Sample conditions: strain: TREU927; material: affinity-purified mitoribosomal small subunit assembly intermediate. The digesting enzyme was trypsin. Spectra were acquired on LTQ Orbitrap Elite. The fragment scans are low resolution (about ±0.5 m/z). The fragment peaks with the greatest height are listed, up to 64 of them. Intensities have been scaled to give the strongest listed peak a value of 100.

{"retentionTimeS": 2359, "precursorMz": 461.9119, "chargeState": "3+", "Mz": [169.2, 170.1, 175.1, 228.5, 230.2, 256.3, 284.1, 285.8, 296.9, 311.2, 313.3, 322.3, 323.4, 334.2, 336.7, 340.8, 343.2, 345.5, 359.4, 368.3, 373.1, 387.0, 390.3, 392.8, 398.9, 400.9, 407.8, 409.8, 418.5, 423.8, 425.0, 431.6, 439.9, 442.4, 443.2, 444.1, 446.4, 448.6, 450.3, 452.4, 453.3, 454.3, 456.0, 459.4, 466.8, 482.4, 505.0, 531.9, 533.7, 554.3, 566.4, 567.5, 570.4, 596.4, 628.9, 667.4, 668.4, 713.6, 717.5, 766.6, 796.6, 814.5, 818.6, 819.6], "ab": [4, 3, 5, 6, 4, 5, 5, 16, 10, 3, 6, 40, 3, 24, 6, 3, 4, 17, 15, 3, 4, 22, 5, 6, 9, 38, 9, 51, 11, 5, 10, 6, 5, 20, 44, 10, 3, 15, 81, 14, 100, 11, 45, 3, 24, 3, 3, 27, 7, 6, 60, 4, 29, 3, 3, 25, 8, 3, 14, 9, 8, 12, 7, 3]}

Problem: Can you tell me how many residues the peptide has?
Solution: 11 residues long.

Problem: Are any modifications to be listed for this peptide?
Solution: No.

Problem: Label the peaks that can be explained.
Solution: 175.1 [y1]; 322.3 [y2]; 453.3 [y3]; 566.4 [y4]; 667.4 [y5]; 334.2 [y5^2]; 814.5 [y6]; 407.8 [y6^2]; 256.3 [b2]; 313.3 [b3]; 442.4 [b4]; 570.4 [b5]; 285.8 [b5^2]; 717.5 [b6]; 359.4 [b6^2]; 818.6 [b7]; 409.8 [b7^2]; 531.9 [b9^2]; 398.9 [y6-H2O^2]; 400.9 [b7-H2O^2]; 456.0 [precursor-H2O^3]; 454.3 [y3 M+1]; 567.5 [y4 M+1]; 668.4 [y5 M+1]; 819.6 [b7 M+1]

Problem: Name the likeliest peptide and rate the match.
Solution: RVGEQFTLMFR [0.99]

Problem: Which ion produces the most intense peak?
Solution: Peak m/z 453.3 -> y3: the last 3 residues (MFR), charge 1+.

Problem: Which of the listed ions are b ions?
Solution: b2, b3, b4, b5, b6, b7 and b9.

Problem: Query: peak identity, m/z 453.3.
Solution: m/z 453.3 is identified as y3, representing the last 3 residues (MFR), charge 1+.

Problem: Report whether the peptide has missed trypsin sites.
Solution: Missed cleavages: 1; C-terminal to R1.